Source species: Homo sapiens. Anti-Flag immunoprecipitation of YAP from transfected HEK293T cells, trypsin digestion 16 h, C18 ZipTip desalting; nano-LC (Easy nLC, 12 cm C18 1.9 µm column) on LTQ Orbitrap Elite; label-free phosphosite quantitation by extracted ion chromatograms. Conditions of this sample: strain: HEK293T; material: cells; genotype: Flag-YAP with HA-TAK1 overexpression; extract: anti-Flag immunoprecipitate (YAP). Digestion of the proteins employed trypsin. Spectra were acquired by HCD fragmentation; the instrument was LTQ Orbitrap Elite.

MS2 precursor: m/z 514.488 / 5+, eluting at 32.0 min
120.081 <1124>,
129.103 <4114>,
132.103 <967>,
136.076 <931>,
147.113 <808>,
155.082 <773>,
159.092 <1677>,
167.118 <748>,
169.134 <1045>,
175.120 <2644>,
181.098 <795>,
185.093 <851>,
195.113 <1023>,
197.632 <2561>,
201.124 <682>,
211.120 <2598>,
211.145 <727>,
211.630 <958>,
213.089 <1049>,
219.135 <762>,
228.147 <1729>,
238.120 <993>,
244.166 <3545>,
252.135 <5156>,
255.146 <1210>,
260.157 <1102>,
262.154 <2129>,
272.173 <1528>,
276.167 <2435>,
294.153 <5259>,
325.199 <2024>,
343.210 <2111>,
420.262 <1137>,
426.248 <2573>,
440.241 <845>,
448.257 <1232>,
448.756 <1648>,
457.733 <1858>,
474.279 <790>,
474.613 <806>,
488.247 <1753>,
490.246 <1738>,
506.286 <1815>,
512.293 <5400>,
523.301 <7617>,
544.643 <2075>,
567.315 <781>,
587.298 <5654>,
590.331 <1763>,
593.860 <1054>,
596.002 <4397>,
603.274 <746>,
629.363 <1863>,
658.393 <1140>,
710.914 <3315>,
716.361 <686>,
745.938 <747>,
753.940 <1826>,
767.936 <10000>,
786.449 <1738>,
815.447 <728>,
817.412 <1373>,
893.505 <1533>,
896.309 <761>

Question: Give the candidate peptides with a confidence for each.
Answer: ARPPPPSTLLRPHNPPGPVPM(ox)APR
Confidence: very high, 99%

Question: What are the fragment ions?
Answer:
- 155.082: int(PG)
- 167.118: int(PP-28)
- 175.120: y1
- 185.093: int(PS)
- 195.113: int(PP)
- 211.120: b2-17
- 211.630: b4(2+)
- 228.147: b2
- 252.135: int(PPG)
- 255.146: y2-17
- 260.157: b5(2+)
- 262.154: y5-64(2+)
- 272.173: y2
- 294.153: y5(2+)
- 325.199: b3
- 343.210: y3
- 426.248: y4-64
- 448.257: int(PPGPV)
- 474.279: b13(3+)
- 474.613: b13(3+) 13C
- 490.246: y4
- 512.293: b14(3+)
- 523.301: y5-64
- 544.643: b15(3+)
- 587.298: y5
- 593.860: b11(2+)
- 596.002: b17(3+)
- 710.914: b13(2+)
- 767.936: b14(2+)
- 893.505: b17(2+)